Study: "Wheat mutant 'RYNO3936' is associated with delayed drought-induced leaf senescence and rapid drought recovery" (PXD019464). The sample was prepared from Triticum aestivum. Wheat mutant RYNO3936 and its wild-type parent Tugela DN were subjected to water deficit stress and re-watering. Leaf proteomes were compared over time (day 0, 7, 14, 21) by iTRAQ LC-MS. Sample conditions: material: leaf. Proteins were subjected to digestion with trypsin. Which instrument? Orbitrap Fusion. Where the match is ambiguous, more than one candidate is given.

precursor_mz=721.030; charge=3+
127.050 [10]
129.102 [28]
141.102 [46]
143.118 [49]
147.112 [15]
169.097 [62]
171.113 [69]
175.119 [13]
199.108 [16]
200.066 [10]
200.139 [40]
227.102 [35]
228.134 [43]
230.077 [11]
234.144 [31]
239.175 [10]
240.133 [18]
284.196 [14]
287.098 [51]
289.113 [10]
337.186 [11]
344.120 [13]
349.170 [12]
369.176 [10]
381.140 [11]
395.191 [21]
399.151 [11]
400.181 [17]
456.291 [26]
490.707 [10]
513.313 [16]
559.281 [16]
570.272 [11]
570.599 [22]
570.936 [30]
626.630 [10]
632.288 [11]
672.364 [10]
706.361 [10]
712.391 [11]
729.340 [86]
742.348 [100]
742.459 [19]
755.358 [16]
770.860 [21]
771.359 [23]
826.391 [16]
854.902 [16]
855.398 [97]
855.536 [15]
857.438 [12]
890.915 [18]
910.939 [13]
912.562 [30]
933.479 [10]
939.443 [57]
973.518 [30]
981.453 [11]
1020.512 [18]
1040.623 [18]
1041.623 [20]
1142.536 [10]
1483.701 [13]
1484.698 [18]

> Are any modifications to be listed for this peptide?
No, none to report.

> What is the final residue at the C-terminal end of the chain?
Lysine (K).

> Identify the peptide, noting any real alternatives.
AVIPAPEPAAEEEKPPADDSK (high, 99%)

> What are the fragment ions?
[(147.112, "y1"), (234.144, "y2"), (349.170, "y3"), (632.288, "y6"), (729.340, "y7"), (857.438, "y8"), (1483.701, "y14"), (742.348, "y14 2+"), (855.398, "y16 2+"), (890.915, "y17 2+"), (939.443, "y18 2+"), (626.630, "y18 3+"), (171.113, "b2"), (284.196, "b3"), (129.102, "y1-H2O"), (143.118, "a2"), (240.133, "PAA internal"), (369.176, "EPAA internal"), (395.191, "PAPE internal"), (399.151, "PADD internal"), (1484.698, "y14 iso1")]